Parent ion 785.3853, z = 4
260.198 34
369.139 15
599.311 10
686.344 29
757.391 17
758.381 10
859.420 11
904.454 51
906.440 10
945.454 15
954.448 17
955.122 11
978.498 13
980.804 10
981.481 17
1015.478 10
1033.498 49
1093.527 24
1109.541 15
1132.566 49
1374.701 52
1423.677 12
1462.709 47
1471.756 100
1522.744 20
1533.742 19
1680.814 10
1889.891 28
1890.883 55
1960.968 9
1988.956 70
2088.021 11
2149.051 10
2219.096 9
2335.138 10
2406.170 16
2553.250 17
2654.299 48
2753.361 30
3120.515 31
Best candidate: QAGEVTFADAHRPNLNEGVVEFASHSDLK (prob. 0.99)
Modified residues: none; Formula: C136H208N40O46; Calculated monoisotopic mass: 3137.5166 Da; Bond coverage: 14 of 28; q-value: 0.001; Protein match: Serine/arginine-rich splicing factor 5 (srsf5b, Q6DHJ0); Position in protein: 132-160; Residues the ladder does not order: Q1-E4, D9-A10, H11-G18, H25-D27, L28-K29
Matched peaks: b19-H2O = 1988.956, b18-NH3 = 1890.883, y8 = 904.454, y9 = 1033.498, y10 = 1132.566, y24 = 2654.299, y2 = 260.198, y25 = 2753.361, y6 = 686.344, b18-H2O = 1889.891, y23 = 2553.250, b18++ = 954.448, y7 = 757.391, y22 = 2406.170, b21-NH3++ = 1109.541, b4-NH3 = 369.139, b18-H2O++ = 945.454, b20-H2O = 2088.021, y5 = 599.311, y9-H2O = 1015.478, y21 = 2335.138, y19 = 2149.051

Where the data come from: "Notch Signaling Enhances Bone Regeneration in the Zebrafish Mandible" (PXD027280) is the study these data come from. This sample is of Danio rerio origin. Conditions of this sample: material: regenerating mandible tissue. Protein cleavage by trypsin. Measurements were performed with Q Exactive HF as the instrument. Multiply charged fragments may be listed at their singly charged m/z, since the data were charge-deconvoluted.